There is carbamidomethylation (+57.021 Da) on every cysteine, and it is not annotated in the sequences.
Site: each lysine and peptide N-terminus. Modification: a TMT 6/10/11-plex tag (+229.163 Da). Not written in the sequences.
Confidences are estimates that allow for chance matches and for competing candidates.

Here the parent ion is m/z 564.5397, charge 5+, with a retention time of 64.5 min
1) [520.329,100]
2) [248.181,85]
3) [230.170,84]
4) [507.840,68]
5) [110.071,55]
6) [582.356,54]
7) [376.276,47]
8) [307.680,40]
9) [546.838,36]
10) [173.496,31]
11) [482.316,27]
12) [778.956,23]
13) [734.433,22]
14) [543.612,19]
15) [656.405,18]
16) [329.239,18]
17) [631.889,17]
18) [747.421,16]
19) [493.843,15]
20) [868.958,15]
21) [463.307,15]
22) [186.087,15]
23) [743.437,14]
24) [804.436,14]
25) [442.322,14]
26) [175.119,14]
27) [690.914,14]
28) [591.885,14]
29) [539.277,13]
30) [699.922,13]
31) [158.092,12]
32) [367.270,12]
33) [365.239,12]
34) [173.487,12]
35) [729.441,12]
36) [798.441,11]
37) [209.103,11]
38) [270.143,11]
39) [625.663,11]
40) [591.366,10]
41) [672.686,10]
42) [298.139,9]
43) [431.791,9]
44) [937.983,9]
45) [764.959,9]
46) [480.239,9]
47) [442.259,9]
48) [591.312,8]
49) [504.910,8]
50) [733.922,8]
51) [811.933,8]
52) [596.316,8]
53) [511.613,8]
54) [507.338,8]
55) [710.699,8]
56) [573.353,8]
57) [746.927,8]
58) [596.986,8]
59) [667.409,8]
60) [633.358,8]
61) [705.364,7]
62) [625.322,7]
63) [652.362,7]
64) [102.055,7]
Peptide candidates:
1. VLASGKPAESSAVAETEKK - 99%
Modified residues: only the fixed ones
Molecular formula: C113[13C]16H220N26[15N]4O38
Error: -0.1 ppm
Bonds covered: 14 of 18
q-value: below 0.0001
Protein match: NADH dehydrogenase [ubiquinone] 1 alpha subcomplex subunit 7 (NDUFA7, A0A8W4F7N8)
Protein positions: 75-93
Order taken from the database: A3-K6, P7-A8
Peak identities:
- 376.276: y1
- 367.270: y2++
- 431.791: y3++
- 482.316: y4++
- 546.838: y5++
- 582.356: y6++
- 631.889: y7++
- 667.409: y8++
- 329.239: b1
- 442.322: b2
- 507.840: b6++
- 591.885: b8++
- 656.405: b9++
- 699.922: b10++
- 743.437: b11++
- 778.956: b12++
- 573.353: y6-H2O++
- 690.914: b10-H2O++
- 734.433: b11-H2O++
- 298.139: int. PAE
- 102.055: immonium E
- 230.170: cleaved tag

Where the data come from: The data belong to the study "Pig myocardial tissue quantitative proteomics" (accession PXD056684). Origin (species): Sus scrofa domesticus. Experimental condition: strain: Large White; material: myocardial tissue. Protease for the digest: trypsin. Data were collected with HCD fragmentation on Orbitrap Fusion.